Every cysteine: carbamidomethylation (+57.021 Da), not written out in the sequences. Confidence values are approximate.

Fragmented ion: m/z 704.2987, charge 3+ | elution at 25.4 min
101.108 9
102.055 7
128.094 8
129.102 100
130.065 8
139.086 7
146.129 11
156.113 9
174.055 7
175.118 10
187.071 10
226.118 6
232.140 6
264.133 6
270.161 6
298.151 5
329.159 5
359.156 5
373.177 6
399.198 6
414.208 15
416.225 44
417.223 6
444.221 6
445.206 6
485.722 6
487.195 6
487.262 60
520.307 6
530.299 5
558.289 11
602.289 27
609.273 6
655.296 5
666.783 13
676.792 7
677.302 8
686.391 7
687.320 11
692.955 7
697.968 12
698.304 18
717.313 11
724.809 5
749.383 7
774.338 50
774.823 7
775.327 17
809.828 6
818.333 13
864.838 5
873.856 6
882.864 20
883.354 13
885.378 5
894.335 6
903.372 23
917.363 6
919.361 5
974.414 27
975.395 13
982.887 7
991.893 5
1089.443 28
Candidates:
- KW(diox)ESTDDKDAEGDDAPSGR: 90%
Elemental formula: C84H127N25O39; Monoisotopic mass: 2109.8723 Da; Precursor mass error: +0.9 ppm; Share of listed intensity explained: 54%; From protein: Small ribosomal subunit protein uS5c (AXG93_4346s1010, A0A176WU79); Residues whose order the peaks leave open: T5-D6, P16-S17
Fragment annotation: 101.108 a1, 102.055 imm E, 175.118 y1, 187.071 int(DA), 232.140 y2, 329.159 b2-H2O, 359.156 y7^2+, 399.198 y4-NH3, 416.225 y4, 487.262 y5, 602.289 y6, 609.273 y12^2+, 666.783 y13^2+, 698.304 prec-H2O^3+, 717.313 y7, 774.338 y8, 774.823 y15^2+, 809.828 y16-NH3^2+, 818.333 y16^2+, 873.856 y17-H2O^2+, 882.864 y17^2+, 885.378 y9-H2O, 894.335 b7, 903.372 y9, 974.414 y10, 982.887 y18-H2O^2+, 991.893 y18^2+, 1089.443 y11

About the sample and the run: Sampled organism(s): Marchantia polymorpha. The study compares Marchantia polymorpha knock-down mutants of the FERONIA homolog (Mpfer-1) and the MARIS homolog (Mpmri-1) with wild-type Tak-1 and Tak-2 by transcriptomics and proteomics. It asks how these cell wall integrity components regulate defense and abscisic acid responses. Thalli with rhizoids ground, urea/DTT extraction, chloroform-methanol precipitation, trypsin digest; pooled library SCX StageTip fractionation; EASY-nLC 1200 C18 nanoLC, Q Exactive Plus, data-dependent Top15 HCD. Sample details: run type: fraction series; material: thallus with rhizoids; pooled conditions: Tak-1, Tak-2, Mpfer-1, Mpmri-1; extract: strong cation exchange fractionation; fraction: SCX fraction 7. Proteins were subjected to digestion with trypsin. MS2 spectra: HCD, acquired on Q Exactive Plus.